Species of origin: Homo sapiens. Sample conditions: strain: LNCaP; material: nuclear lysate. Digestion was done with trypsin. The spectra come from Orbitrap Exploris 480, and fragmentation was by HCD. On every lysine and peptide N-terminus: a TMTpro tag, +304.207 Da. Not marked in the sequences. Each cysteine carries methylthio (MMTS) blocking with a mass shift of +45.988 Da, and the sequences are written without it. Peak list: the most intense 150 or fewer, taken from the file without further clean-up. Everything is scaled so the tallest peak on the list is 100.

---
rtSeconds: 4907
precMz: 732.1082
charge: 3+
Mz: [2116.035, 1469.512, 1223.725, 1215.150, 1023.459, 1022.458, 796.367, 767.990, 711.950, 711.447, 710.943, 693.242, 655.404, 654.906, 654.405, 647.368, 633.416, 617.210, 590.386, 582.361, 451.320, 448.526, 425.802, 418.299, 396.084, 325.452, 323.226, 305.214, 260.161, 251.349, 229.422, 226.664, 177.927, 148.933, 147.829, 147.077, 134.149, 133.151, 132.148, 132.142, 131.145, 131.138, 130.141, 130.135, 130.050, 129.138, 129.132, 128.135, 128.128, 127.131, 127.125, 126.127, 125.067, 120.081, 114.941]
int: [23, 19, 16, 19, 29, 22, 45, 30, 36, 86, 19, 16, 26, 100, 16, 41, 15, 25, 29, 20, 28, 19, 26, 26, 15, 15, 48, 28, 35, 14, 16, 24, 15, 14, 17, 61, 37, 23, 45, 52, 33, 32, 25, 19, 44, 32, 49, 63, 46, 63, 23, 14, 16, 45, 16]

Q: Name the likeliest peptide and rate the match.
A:
1) LKTVEELLETGLIQ (prob. 0.99)

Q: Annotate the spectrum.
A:
147.08	y1
260.16	y2
418.30	b1
425.80	b2++
590.39	b5++
654.91	b6++
711.45	b7++
767.99	b8++
305.21	whole tag
126.13	tag reporter
127.13	tag reporter
127.13	tag reporter
128.13	tag reporter
128.14	tag reporter
129.13	tag reporter
129.14	tag reporter
130.14	tag reporter
130.14	tag reporter
131.14	tag reporter
131.15	tag reporter
132.14	tag reporter
132.15	tag reporter
133.15	tag reporter
134.15	tag reporter
655.40	b6++ isotope
711.95	b7++ isotope

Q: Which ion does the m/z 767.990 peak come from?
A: Ion: b8++. m/z: 767.990. Corresponds to the first 8 residues (LKTVEELL), charge 2+.

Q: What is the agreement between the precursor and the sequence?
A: From the calculated m/z, 732.1112, an error of -4.1 ppm follows.